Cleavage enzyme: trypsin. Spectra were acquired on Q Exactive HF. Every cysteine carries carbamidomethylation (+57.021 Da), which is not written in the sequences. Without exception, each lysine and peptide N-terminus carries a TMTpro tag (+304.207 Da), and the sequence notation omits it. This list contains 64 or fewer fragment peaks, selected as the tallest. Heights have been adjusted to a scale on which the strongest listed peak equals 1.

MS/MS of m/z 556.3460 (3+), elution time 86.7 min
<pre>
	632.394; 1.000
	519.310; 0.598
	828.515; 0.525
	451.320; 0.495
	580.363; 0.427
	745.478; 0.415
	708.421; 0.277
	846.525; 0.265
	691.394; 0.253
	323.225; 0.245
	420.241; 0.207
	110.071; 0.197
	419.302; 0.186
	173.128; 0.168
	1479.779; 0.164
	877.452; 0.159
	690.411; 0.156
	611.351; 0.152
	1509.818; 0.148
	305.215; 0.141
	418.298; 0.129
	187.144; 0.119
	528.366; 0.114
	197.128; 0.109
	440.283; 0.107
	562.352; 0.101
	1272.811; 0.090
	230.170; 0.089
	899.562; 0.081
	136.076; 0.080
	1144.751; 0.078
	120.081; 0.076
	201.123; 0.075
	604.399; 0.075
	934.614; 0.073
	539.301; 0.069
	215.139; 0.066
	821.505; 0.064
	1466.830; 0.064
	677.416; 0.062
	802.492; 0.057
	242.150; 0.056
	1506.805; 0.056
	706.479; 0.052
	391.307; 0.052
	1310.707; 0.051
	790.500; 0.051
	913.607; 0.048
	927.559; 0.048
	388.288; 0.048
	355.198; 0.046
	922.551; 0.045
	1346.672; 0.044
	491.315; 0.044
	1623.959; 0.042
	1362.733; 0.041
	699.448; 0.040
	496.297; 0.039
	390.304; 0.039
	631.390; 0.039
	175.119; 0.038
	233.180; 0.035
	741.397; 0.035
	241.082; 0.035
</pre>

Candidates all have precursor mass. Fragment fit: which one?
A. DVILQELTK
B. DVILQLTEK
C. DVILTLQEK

The answer is DVILTLQEK, option C.

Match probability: 99%
Peak labels: 187.144 -> internal LT-CO, 197.128 -> internal LT-H2O, 215.139 -> internal LT, 242.150 -> internal LQ, 305.215 -> tag ion, 420.241 -> b1, 451.320 -> y1, 491.315 -> a2, 519.310 -> b2, 562.352 -> y2-H2O, 580.363 -> y2, 604.399 -> a3, 632.394 -> b3, 690.411 -> y3-H2O, 691.394 -> y3-NH3, 708.421 -> y3, 745.478 -> b4, 821.505 -> y4, 828.515 -> b5-H2O, 846.525 -> b5, 922.551 -> y5